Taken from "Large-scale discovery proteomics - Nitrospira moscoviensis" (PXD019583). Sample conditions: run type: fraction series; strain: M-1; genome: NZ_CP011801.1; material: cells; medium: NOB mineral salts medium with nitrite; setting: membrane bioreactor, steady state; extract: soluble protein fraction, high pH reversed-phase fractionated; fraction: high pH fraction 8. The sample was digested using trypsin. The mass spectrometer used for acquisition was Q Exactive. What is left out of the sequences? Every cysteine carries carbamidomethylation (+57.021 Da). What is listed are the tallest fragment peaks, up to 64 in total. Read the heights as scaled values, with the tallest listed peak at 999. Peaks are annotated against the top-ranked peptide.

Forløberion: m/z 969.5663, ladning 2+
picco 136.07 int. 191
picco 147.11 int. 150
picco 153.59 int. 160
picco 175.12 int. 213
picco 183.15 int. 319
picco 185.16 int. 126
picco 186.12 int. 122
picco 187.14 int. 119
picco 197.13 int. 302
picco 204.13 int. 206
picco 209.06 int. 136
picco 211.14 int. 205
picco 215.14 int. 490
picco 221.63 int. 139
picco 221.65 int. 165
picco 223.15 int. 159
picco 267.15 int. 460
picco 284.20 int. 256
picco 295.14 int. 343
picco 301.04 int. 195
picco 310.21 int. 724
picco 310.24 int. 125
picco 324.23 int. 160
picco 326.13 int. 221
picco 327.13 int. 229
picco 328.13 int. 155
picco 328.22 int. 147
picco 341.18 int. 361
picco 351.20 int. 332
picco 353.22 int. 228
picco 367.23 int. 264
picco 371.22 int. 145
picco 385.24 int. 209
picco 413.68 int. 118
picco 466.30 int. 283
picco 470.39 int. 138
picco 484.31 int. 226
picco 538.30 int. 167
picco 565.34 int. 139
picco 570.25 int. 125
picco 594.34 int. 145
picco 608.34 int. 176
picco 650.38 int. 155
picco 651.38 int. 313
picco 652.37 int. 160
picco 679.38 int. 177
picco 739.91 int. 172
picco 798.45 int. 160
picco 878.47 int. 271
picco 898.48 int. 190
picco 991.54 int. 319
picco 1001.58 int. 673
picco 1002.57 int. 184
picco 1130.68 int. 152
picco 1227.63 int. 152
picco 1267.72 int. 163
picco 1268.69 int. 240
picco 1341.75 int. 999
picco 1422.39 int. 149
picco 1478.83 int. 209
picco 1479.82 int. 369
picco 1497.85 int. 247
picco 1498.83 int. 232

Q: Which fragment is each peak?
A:
y1 +K	147.11
y2 +G	204.13
y3 +F	351.20
y10	1001.58
y11 2+ +K	565.34
y13 +PD	1341.75
y15 +GV	1497.85
b2 +IT	215.14
b3 +I	328.22
y2-H2O	186.12
y15-H2O	1479.82
b2-H2O	197.13
b3-H2O	310.21
b12-NH3 2+	594.34
a2	187.14
IIG internal	284.20
PDK internal	341.18
IGVP internal	367.23
TIIG internal	385.24
PGIAAQ internal	538.30
PDKPGI internal	608.34

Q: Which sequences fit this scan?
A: ITIIGVPDKPGIAAQIFGK (confidence 90%)